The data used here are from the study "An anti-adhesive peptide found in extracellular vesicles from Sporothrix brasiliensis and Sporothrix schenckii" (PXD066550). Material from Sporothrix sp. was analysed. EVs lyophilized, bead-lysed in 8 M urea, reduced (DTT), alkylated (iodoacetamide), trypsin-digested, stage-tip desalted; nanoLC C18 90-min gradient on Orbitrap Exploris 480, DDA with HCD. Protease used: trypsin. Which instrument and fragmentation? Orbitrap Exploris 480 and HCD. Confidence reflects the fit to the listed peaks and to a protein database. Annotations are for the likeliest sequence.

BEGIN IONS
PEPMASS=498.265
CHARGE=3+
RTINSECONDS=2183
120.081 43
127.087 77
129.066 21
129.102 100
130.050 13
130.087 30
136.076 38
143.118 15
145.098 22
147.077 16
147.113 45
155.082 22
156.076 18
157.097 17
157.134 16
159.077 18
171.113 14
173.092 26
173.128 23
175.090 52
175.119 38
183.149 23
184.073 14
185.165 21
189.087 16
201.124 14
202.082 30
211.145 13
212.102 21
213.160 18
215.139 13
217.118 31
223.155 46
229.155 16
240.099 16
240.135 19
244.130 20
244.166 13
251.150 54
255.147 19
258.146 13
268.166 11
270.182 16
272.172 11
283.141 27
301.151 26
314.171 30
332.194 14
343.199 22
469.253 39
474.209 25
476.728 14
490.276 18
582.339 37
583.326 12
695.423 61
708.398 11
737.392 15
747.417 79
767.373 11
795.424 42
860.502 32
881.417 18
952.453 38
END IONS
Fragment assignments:
ion	m/z
immonium Y	136.076
a2	145.098
b2-H2O	155.082
b2	173.092
y1	175.119
b3-H2O	212.102
y8 2+	476.728
b8-H2O	708.398
y6	767.373
y7	881.417
y8	952.453
Matches:
  ATGVLVANDADYKR 90%
Modifications: none
Formula: C64H105N19O22
Intensity explained: 15%
Bond coverage: 5 of 13
Observed mass: 1491.773 Da
Residues whose order the peaks leave open: A1-T2, G3-V6, D9-K13